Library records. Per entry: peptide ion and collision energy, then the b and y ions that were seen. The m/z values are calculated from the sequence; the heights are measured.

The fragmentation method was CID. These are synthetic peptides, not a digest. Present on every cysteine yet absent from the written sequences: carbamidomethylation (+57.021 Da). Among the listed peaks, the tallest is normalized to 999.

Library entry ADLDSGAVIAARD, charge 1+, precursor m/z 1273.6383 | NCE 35
1202.601/9 [y12] 1140.601/174 [b12] 1087.574/999 [y11] 984.500/2 [b11] 974.490/21 [y10] 913.463/5 [b10]
859.463/883 [y9] 842.425/23 [b9] 772.431/21 [y8] 729.341/24 [b8] 715.410/8 [y7] 644.373/11 [y6]
630.273/5 [b7] 559.236/4 [b6] 545.304/11 [y5] 432.220/8 [y4] 415.182/5 [b4] 361.183/1 [y3]

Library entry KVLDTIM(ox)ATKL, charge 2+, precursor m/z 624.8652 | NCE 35
1120.628/499 [y10] 1117.629/38 [b10] 1021.560/902 [y9] 989.534/999 [b9] 908.476/420 [y8] 888.486/234 [b8]
817.449/138 [b7] 793.449/535 [y7] 692.401/89 [y6] 670.413/177 [b6] 579.317/202 [y5] 559.318/301 [b10^2]
557.329/73 [b5] 511.284/14 [y9^2] 495.270/65 [b9^2] 456.282/502 [b4] 444.747/4 [b8^2] 432.282/87 [y4]
409.228/29 [b7^2] 397.228/9 [y7^2] 361.245/83 [y3] 341.255/105 [b3] 290.162/3 [y5^2] 260.197/176 [y2]
228.171/91 [b2]

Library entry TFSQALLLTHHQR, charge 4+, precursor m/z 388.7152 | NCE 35
874.503/1 [b8] 791.427/1 [y6] 761.419/9 [b7] 678.343/12 [y5] 652.365/1 [y11^2] 648.335/59 [b6]
625.338/1 [b11^2] 608.849/4 [y10^2] 577.295/11 [y4] 544.820/66 [y9^2] 535.251/221 [b5] 509.301/175 [y8^2]
484.269/41 [y12^3] 464.214/44 [b4] 452.759/999 [y7^2] 440.236/26 [y3] 435.246/274 [y11^3] 417.228/7 [b11^3]
406.235/4 [y10^3] 396.217/162 [y6^2] 363.549/20 [y9^3] 339.870/166 [y8^3] 339.675/166 [y5^2] 336.155/8 [b3]
303.178/16 [y2] 302.175/82 [y7^3] 289.151/40 [y4^2] 264.481/11 [y6^3] 249.123/41 [b2] 226.786/10 [y5^3]
220.622/4 [y3^2] 193.103/2 [y4^3] 175.119/16 [y1] 152.092/1 [y2^2]

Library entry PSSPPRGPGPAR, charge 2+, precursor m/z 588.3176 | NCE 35
1078.575/25 [y11] 1001.516/753 [b11] 991.543/106 [y10] 930.479/41 [b10] 904.511/27 [y9] 833.426/69 [b9]
807.458/67 [y8] 776.405/113 [b8] 679.352/104 [b7] 622.331/321 [b6] 554.305/765 [y6] 539.791/593 [y11^2]
501.262/96 [b11^2] 497.283/293 [y5] 496.275/556 [y10^2] 466.230/146 [b5] 452.759/999 [y9^2] 417.217/40 [b9^2]
404.233/50 [y8^2] 400.230/52 [y4] 369.177/58 [b4] 355.706/134 [y7^2] 343.209/82 [y3] 340.180/12 [b7^2]
277.656/16 [y6^2] 272.124/92 [b3] 246.156/45 [y2] 185.092/68 [b2] 175.119/212 [y1]

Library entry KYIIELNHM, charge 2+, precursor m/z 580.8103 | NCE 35
1032.518/710 [y8] 1011.562/107 [b8] 874.503/197 [b7] 869.455/560 [y7] 760.460/105 [b6] 756.371/432 [y6]
647.376/109 [b5] 643.287/327 [y5] 518.334/215 [b4] 514.244/200 [y4] 506.285/999 [b8^2] 435.231/31 [y7^2]
405.250/149 [b3] 401.160/104 [y3] 324.192/2 [b5^2] 322.147/14 [y5^2] 292.166/140 [b2] 287.117/102 [y2]

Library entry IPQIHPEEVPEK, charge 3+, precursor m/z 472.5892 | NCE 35
1077.557/2 [y9] 1043.552/6 [b9] 964.473/3 [y8] 944.484/1 [b8] 827.415/14 [y7] 815.441/1 [b7]
730.362/2 [y6] 686.398/1 [b6] 651.838/999 [y11^2] 635.327/26 [b11^2] 603.312/75 [y10^2] 601.319/10 [y5]
589.346/53 [b5] 570.806/4 [b10^2] 539.282/27 [y9^2] 522.280/5 [b9^2] 482.740/9 [y8^2] 452.287/4 [b4]
414.211/219 [y7^2] 408.224/9 [b7^2] 373.208/12 [y3] 339.203/6 [b3] 295.176/2 [b5^2] 276.155/4 [y2]
211.144/16 [b2] 187.108/1 [y3^2] 147.113/3 [y1] 138.581/1 [y2^2]

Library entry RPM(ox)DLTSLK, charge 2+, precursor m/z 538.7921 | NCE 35
930.471/999 [b8] 920.476/128 [y8] 823.423/44 [y7] 817.387/734 [b7] 730.355/208 [b6] 676.388/23 [y6]
629.308/62 [b5] 561.361/826 [y5] 516.224/922 [b4] 465.739/75 [b8^2] 460.742/62 [y8^2] 448.277/83 [y4]
412.215/29 [y7^2] 409.197/208 [b7^2] 401.197/57 [b3] 365.681/153 [b6^2] 347.229/195 [y3] 315.157/31 [b5^2]
281.184/11 [y5^2] 260.197/191 [y2] 254.161/30 [b2]

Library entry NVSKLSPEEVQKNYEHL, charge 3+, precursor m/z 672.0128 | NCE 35
1472.702/2 [y12] 1385.670/8 [y11] 1339.722/1 [b12] 1288.617/1 [y10] 1211.627/28 [b11] 1159.574/20 [y9]
1083.568/75 [b10] 1030.532/31 [y8] 984.500/71 [b9] 950.494/13 [y16^2] 941.968/78 [b16^2] 931.463/64 [y7]
900.960/999 [y15^2] 873.439/259 [b15^2] 857.444/218 [y14^2] 855.457/68 [b8] 808.918/40 [b14^2] 803.405/127 [y6]
793.396/500 [y13^2] 736.854/303 [y12^2] 727.386/52 [b13^2] 726.414/21 [b7] 693.338/162 [y11^2] 675.310/16 [y5]
644.812/230 [y10^2] 606.317/337 [b11^2] 580.291/134 [y9^2] 561.267/74 [y4] 542.330/94 [b5] 542.288/94 [b10^2]
515.769/156 [y8^2] 492.753/26 [b9^2] 466.235/28 [y7^2] 429.246/31 [b4] 428.232/38 [b8^2] 402.206/14 [y6^2]
398.203/42 [y3] 338.158/9 [y5^2] 315.184/16 [b6^2] 301.151/28 [b3] 281.137/5 [y4^2] 269.161/75 [y2]
215.126/17 [b4^2] 214.119/33 [b2]